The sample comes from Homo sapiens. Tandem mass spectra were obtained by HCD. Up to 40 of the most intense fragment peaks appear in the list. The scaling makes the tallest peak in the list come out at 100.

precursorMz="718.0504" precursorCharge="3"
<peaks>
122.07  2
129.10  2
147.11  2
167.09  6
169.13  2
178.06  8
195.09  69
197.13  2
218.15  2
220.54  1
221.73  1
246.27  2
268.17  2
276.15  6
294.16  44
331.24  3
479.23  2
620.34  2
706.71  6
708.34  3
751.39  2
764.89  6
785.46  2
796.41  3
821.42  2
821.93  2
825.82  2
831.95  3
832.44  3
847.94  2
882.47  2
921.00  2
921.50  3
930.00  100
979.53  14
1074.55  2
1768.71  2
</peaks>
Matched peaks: 129.10: y1-H2O; 147.11: y1; 167.09: a2; 169.13: VP-CO internal; 195.09: b2; 197.13: VP internal; 218.15: y2; 268.17: PVA internal; 276.15: b3-H2O; 294.16: b3; 331.24: y3; 620.34: y17+++; 796.41: y14++; 921.00: y17-H2O++; 921.50: y17-NH3++; 930.00: y17++; 979.53: y18++; 1074.55: y9
Possible identities: {"GHVPVASSSKKDEEEQILAK": "90%"}
Modifications: none
Molecular formula: C92H154N26O33
Error: +5.7 ppm
Share of listed intensity explained: 84%
Cleavages seen: 7 of 19
From protein: Apoptosis facilitator Bcl-2-like protein 14 (BCL2L14, Q9BZR8)
Organism: Homo sapiens